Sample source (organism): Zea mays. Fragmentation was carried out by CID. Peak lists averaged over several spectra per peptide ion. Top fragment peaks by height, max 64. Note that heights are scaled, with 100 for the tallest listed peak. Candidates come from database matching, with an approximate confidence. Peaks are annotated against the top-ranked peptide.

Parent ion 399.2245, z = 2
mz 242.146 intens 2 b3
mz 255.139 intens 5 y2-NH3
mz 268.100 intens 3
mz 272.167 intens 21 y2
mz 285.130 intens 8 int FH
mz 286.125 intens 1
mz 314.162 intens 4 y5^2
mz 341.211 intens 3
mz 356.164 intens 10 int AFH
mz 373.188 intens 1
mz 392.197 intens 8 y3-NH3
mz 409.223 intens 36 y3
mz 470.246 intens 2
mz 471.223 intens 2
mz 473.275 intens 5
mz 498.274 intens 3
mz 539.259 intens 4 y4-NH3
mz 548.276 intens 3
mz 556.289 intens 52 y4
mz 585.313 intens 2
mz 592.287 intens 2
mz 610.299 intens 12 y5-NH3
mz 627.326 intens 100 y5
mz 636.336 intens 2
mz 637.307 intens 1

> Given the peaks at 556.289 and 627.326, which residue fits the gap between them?
The gap comes to 71.037. The residue that fits is alanine (A), residue mass 71.037.

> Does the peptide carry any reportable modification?
No modification to report.

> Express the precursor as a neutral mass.
796.434 Da, from (m/z − 1.00728) × 2.

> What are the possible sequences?
GLAFHPR 99%

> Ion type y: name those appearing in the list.
y2, y3, y4 and y5.

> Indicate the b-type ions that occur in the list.
b3.

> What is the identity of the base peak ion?
Identity of m/z 627.326: y5 - the last 5 residues (AFHPR), charge 1+.

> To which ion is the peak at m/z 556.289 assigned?
You are looking at y4 at m/z 556.289, which corresponds to the last 4 residues (FHPR), charge 1+.